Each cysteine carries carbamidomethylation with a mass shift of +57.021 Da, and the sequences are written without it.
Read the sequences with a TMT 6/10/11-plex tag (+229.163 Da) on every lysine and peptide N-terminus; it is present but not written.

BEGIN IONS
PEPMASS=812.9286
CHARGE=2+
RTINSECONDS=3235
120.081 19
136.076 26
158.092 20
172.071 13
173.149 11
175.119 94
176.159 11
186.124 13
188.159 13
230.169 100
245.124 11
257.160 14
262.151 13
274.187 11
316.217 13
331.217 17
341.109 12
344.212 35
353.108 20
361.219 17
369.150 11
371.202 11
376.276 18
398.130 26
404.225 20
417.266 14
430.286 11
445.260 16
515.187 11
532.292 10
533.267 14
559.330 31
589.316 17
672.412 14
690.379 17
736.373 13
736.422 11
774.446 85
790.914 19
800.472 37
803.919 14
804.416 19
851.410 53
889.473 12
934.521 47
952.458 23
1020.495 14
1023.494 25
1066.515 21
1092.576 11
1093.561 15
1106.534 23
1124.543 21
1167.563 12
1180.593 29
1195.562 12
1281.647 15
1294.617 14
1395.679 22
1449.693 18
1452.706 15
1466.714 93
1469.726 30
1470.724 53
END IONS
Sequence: NTSGFDTATINVR [0.99]
Modifications: only the fixed ones
Calculated monoisotopic mass: 1623.8419 Da
Intensity explained: 47%
Backbone bonds with an ion: 11 of 12
Protein: Bent, isoform F (bt, D1YSG0)
Protein's organism: Drosophila melanogaster
Measured neutral mass: 1623.843 Da
Assignments:
* 120.081 = imm(F)
* 158.092 = y1-NH3
* 175.119 = y1
* 230.169 = tag ion
* 257.160 = y2-NH3
* 274.187 = y2
* 316.217 = a1
* 344.212 = b1
* 371.202 = y3-NH3
* 417.266 = a2
* 445.260 = b2
* 532.292 = b3
* 589.316 = b4
* 774.446 = y7
* 803.919 = precursor-H2O^2
* 804.416 = precursor-NH3^2
* 851.410 = b6
* 889.473 = y8
* 952.458 = b7
* 1023.494 = b8
* 1093.561 = y10
* 1106.534 = b9-H2O
* 1124.543 = b9
* 1180.593 = y11
* 1281.647 = y12

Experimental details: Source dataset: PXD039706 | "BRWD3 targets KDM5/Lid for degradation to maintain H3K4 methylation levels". Species of origin: Drosophila melanogaster. Proteins were proteolysed with trypsin. Note that the data were acquired on Orbitrap Fusion with HCD fragmentation.